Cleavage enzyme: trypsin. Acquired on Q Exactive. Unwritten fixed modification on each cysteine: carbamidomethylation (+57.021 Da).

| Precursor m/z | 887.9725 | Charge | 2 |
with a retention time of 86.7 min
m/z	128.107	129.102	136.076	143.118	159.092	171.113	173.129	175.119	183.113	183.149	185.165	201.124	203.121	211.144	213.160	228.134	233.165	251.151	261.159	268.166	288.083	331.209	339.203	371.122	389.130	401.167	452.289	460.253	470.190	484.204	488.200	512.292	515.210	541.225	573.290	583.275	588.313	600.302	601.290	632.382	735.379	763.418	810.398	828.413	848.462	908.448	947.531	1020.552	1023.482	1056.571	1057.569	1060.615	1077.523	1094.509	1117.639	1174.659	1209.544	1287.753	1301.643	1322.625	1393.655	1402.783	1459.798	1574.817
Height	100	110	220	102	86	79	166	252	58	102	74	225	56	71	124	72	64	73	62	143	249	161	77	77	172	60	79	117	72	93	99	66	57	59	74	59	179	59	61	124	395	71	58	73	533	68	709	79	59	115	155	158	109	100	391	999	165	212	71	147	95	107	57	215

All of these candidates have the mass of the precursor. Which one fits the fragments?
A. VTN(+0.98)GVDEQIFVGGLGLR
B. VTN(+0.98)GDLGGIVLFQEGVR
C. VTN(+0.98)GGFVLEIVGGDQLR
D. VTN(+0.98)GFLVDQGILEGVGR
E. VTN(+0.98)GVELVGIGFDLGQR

It is B, VTN(+0.98)GDLGGIVLFQEGVR.

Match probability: 99%
Assigned peaks:
ion	m/z
y11	1174.659
y8	947.531
y7	848.462
y6	735.379
y10	1117.639
y1	175.119
int. N(+0.98)GD	288.083
b2	201.124
y15	1574.817
y12	1287.753
y5	588.313
int. TN(+0.98)GD	389.130
a2	173.129
y3	331.209
y9	1060.615
int. IV	213.160
y4	460.253
y13	1402.783
int. LG-CO	143.118
b5	488.200
int. LG	171.113
int. IV-CO	185.165
a6	573.290
b9	828.413
int. LGG	228.134
b5-H2O	470.190
int. LF-CO	233.165
int. LF	261.159
b6	601.290
int. N(+0.98)GDL	401.167
b6-H2O	583.275
b2-H2O	183.113
b9-H2O	810.398
y14	1459.798